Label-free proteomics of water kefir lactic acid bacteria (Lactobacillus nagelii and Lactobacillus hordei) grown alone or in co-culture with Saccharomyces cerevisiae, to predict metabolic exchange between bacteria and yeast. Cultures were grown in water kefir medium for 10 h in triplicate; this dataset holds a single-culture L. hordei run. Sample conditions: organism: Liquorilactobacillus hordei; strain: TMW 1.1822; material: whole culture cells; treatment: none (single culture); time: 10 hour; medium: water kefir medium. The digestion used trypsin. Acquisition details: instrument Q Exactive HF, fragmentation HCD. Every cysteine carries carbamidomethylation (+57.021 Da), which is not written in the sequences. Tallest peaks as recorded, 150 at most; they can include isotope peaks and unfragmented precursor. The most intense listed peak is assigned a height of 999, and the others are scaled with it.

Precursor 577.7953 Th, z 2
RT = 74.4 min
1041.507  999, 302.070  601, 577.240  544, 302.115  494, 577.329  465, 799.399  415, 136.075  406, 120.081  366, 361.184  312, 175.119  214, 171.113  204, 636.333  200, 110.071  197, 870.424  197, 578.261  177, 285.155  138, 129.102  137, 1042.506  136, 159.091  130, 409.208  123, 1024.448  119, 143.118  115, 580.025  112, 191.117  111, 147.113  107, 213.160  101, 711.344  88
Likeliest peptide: IGNAYNLFDK, 99%
Elemental formula: C53H79N13O16
Precursor error: -0.6 ppm
Cleavages seen: 7 of 9
Protein match: SAM-dependent methyltransferase (BSQ49_08265, A0A3Q8CKK2)
Protein's organism: Liquorilactobacillus hordei
Fragment ions:
m/z 120.081: Imm-F
m/z 129.102: y1-H2O+
m/z 136.075: Imm-Y
m/z 143.118: a2+
m/z 147.113: y1+
m/z 171.113: b2+
m/z 285.155: b3+
m/z 409.208: y3+
m/z 636.333: y5+
m/z 799.399: y6+
m/z 1041.507: y9+
m/z 1042.506: y9+ iso1